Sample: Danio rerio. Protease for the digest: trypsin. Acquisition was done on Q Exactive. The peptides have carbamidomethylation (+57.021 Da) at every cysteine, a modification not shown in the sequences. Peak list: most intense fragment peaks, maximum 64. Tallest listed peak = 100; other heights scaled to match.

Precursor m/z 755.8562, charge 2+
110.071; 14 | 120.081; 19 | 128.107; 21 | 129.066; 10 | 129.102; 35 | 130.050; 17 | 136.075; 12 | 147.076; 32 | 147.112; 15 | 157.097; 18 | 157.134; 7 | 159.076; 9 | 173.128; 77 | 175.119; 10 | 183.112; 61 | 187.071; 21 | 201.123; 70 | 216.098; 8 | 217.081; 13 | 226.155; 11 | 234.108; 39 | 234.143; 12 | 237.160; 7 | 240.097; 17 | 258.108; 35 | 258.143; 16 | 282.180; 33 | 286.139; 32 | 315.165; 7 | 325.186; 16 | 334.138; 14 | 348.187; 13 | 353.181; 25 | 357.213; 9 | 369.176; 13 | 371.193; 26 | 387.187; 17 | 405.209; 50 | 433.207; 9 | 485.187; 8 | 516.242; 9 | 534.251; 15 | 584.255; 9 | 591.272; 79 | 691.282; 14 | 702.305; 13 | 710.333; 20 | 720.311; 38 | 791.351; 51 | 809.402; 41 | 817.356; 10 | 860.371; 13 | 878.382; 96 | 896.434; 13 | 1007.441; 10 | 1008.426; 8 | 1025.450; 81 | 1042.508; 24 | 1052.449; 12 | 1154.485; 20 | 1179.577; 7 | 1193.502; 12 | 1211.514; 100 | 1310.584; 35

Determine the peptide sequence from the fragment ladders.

A precursor at m/z 755.8562 with charge 2+ means a neutral mass of 1509.698 Da.

Here is the y series, read from the C-terminus and starting from water plus a proton (19.018):
y1 147.112: +128.094 = K
y2 234.143: +87.031 = S
y3 348.187: +114.044 = N
y4 405.209: +57.022 = G
y5 534.251: +129.042 = E
y6 591.272: +57.021 = G
y7 720.311: +129.039 = E
y8 791.351: +71.040 = A
y9 878.382: +87.031 = S
y10 1025.450: +147.068 = F
y11 1154.485: +129.035 = E
y12 1211.514: +57.029 = G
y13 1310.584: +99.070 = V
What remains between the final y ion and the whole peptide (MH+)? 200.12 = perhaps L/I + S, or T + V (order unknown)

b series, reading in from the N-terminus, initial value a proton (1.007):
b2 201.123: +200.116 = perhaps L/I + S, or T + V (order unknown)
b? 357.213: +156.090 = perhaps R, or G + V (order unknown)

Putting the steps together: [200.116]VGEFSAEGEGNSK. This is not a full sequence.

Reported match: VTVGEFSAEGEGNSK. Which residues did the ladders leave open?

VT accounts for the 200.116 gap (calc. 200.116).
The peptide's calculated mass is 1509.695 Da.

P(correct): 99%
Identified fragments: 120.081 (imm. F); 129.102 (y1-H2O); 147.112 (y1); 157.097 (internal-VG); 159.076 (internal-SA); 173.128 (a2); 183.112 (b2-H2O); 187.071 (internal-GE); 201.123 (b2); 234.143 (y2); 240.097 (internal-AEG-H2O); 258.108 (internal-AEG); 258.143 (internal-TVG); 282.180 (b3-H2O); 286.139 (internal-VGE); 334.138 (internal-GEF); 348.187 (y3); 357.213 (b4); 387.187 (internal-TVGE); 405.209 (y4); 433.207 (internal-VGEF); 516.242 (y5-H2O); 534.251 (y5); 591.272 (y6); 702.305 (y7-H2O); 720.311 (y7); 791.351 (y8); 860.371 (y9-H2O); 878.382 (y9); 1007.441 (y10-H2O); 1008.426 (y10-NH3); 1025.450 (y10); 1154.485 (y11); 1193.502 (y12-H2O); 1211.514 (y12); 1310.584 (y13)